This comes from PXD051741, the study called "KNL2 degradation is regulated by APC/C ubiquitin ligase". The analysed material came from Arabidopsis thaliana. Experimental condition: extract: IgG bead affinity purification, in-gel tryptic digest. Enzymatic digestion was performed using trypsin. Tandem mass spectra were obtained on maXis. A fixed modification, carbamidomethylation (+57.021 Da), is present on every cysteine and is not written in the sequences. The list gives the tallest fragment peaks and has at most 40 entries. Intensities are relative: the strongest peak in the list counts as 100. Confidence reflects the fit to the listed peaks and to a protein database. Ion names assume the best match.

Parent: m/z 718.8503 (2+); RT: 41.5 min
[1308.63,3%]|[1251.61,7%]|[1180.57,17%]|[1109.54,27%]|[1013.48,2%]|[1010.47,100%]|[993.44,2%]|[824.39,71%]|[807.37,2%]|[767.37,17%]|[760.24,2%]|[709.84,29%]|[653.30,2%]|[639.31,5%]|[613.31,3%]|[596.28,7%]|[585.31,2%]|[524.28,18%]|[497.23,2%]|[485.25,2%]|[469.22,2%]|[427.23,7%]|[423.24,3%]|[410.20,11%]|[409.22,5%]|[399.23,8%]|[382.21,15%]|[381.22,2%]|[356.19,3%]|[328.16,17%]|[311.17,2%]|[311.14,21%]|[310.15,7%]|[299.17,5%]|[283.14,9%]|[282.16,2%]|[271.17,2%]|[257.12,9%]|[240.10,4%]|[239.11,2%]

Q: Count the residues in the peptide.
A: 14 amino acid residues.

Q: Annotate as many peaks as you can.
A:
- 239.11: b3-H2O
- 240.10: b3-NH3
- 257.12: b3
- 299.17: int GAAV
- 310.15: b4-H2O
- 311.14: b4-NH3
- 328.16: b4
- 399.23: a5
- 409.22: b5-H2O
- 410.20: b5-NH3
- 423.24: y3
- 427.23: b5
- 497.23: y9-NH3 2+
- 524.28: y4
- 585.31: a6
- 596.28: b6-NH3
- 613.31: b6
- 639.31: y5
- 653.30: b7-NH3
- 709.84: parent-H2O 2+
- 767.37: y7
- 807.37: y8-NH3
- 824.39: y8
- 993.44: y9-NH3
- 1010.47: y9
- 1109.54: y10
- 1180.57: y11
- 1251.61: y12
- 1308.63: y13

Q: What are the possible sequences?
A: QGAAVWGGADTFTR
How sure: 0.99

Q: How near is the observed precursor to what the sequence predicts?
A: We calculate m/z 718.8495, so the error is +1.1 ppm.

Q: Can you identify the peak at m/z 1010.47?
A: The signal at m/z 1010.47 corresponds to y9, namely the last 9 residues (WGGADTFTR), charge 1+.

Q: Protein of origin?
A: Eukaryotic translation initiation factor 3 subunit B (TIF3B1, Q9C5Z1), residues 230 to 243; it is shared, with other genes numbering 4.

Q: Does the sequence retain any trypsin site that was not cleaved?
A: No.